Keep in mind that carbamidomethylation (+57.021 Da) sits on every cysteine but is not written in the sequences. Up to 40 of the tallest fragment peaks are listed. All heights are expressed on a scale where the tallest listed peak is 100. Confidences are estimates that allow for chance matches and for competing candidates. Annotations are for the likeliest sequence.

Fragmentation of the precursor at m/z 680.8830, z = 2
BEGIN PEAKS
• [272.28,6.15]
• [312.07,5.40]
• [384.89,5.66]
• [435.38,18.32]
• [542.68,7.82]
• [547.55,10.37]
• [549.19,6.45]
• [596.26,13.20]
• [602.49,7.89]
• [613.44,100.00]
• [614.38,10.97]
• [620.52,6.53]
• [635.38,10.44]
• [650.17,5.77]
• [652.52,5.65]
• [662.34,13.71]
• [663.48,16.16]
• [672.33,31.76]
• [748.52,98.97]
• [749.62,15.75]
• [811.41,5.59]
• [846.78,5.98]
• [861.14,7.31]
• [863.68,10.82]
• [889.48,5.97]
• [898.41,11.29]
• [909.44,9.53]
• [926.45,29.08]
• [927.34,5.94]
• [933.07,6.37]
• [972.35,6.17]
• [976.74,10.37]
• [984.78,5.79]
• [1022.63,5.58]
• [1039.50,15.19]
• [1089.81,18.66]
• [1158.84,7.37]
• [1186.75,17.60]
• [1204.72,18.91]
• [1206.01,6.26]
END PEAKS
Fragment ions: y3 +IFR = 435.38, y5 +AE = 635.38, y6 +I = 748.52, y7 +D = 863.68, y8 +L = 976.74, y9 +I = 1089.81, y10 +D = 1204.72, b2 +RD = 272.28, b5 +ILD = 613.44, b8 +IAE = 926.45, b9 +I = 1039.50, b10 +F = 1186.75, b5-NH3 = 596.26, b8-NH3 = 909.44, b9-NH3 = 1022.63, a10 = 1158.84, precursor-H2O++ = 672.33, b5 13C = 614.38, y6 13C = 749.62, b8 13C = 927.34
Top hit: RDILDIAEIFR 0.99
Formula: C61H101N17O18
Explained intensity: 75%
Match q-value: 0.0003

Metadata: The sample material stems from Oryza sativa. Conditions of this sample: material: undifferentiated cultured cells; extract: tryptic digest. Proteins were digested with trypsin. MS/MS acquired on LTQ Orbitrap. Expect fragment mass errors of up to 0.5 m/z.